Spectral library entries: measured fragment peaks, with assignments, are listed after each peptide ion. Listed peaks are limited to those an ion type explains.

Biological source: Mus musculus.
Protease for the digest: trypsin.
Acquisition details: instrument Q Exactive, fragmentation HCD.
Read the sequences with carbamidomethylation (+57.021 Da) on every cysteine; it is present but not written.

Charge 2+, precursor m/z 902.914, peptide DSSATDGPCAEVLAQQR
1228.609 : 100 (y11), 615.360 : 71 (y5), 502.274 : 63 (y4), 1171.595 : 60 (y10), 1343.654 : 53 (y12), 272.088 : 47 (b3-H2O)
843.468 : 41 (y7), 431.237 : 40 (y3), 714.422 : 32 (y6), 303.179 : 32 (y2), 914.507 : 29 (y8), 343.126 : 26 (b4-H2O)
1445.667 : 25 (y13 M+1), 586.300 : 19 (y10(2+)), 1444.673 : 18 (y13), 175.119 : 16 (y1), 444.175 : 14 (b5-H2O), 361.139 : 13 (b4)
290.098 : 12 (b3), 270.108 : 9 (DGP internal), 185.057 : 8 (b2-H2O)
Conf.: 99%

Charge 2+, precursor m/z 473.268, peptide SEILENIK
86.097 : 100 (imm L/I), 189.087 : 38 (a2), 217.082 : 37 (b2), 84.045 : 18 (imm E-H2O), 729.456 : 17 (y6), 616.369 : 17 (y5)
129.103 : 16 (y1-H2O), 84.081 : 14 (imm K-NH3), 147.113 : 13 (y1), 102.055 : 13 (imm E), 503.282 : 11 (y4), 130.087 : 7 (y1-NH3)
357.176 : 4 (LEN internal), 374.242 : 4 (y3), 87.056 : 4 (imm N), 260.197 : 4 (y2)
Conf.: 99%